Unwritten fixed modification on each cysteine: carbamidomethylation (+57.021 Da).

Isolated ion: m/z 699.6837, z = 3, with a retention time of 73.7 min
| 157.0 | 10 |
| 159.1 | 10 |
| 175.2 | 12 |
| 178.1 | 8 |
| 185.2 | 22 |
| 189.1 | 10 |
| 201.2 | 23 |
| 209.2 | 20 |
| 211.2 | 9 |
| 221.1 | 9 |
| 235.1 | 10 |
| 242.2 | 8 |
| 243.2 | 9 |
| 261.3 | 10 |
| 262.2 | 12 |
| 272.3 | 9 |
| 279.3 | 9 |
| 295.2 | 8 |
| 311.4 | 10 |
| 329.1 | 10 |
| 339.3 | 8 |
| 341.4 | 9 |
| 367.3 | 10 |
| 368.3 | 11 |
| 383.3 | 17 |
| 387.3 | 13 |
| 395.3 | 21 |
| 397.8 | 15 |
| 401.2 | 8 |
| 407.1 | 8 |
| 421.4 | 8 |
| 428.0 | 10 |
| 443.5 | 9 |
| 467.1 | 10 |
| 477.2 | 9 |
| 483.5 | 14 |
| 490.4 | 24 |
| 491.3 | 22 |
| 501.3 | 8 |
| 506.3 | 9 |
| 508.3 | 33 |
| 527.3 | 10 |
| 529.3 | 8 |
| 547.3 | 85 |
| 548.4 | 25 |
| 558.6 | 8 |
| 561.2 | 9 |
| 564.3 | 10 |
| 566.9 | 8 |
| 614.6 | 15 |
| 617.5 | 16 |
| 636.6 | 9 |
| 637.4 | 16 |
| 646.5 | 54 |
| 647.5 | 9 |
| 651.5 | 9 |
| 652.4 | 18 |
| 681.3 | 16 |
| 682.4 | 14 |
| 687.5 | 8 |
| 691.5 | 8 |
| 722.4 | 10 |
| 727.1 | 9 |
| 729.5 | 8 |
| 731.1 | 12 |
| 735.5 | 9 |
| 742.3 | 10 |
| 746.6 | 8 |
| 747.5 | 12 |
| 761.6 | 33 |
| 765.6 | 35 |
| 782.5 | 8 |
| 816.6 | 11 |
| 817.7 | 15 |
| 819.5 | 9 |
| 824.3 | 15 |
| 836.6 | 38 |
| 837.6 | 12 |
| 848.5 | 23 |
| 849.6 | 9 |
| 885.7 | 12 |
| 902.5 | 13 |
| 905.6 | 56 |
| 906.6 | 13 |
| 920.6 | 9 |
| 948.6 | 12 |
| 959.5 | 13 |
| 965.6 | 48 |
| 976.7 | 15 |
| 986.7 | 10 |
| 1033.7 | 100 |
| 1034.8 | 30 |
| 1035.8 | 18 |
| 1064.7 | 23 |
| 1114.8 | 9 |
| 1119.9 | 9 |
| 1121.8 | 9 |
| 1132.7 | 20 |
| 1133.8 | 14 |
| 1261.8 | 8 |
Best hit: AHSVLEQAEVGAGSDVGPFAR (99%)
Modified residues: none; Elemental formula: C90H141N27O31; Monoisotopic mass: 2096.0287 Da; Precursor error: +0.3 ppm; Protein match: Bifunctional protein GlmU (glmU, Q9RW61); Observed mass: 2096.029 Da; Residues whose order the peaks leave open: A1-H2, S3-V4, G11-A12, P18-A20
Annotation: {"y1": 175.2, "b2": 209.2, "a4": 367.3, "b7++": 383.3, "b4": 395.3, "b9++": 483.5, "y4": 490.4, "b5": 508.3, "y5": 547.3, "y5 iso1": 548.4, "y12++": 566.9, "b6": 637.4, "y6": 646.5, "y6 iso1": 647.5, "y15++": 731.1, "b7-H2O": 747.5, "y7": 761.6, "b7": 765.6, "b8-NH3": 819.5, "b8": 836.6, "b8 iso1": 837.6, "y8": 848.5, "y8 iso1": 849.6, "y9": 905.6, "y9 iso1": 906.6, "b9-NH3": 948.6, "b9": 965.6, "y11": 1033.7, "y11 iso1": 1034.8, "b10": 1064.7, "y12": 1132.7, "y12 iso1": 1133.8, "y13": 1261.8}

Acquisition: The specimen is from Deinococcus radiodurans R1 = ATCC 13939 = DSM 20539. Experimental condition: strain: R1 (ATCC 13939); material: whole-cell lysate; genotype: wild type; treatment: 8-oxoG-modified RNA bait; medium: TGY; time: harvested at OD600 0.8; extract: RNA affinity pull-down eluate. The digesting enzyme was trypsin. Precursor fragmentation: HCD. Expect fragment mass errors of up to 0.5 m/z.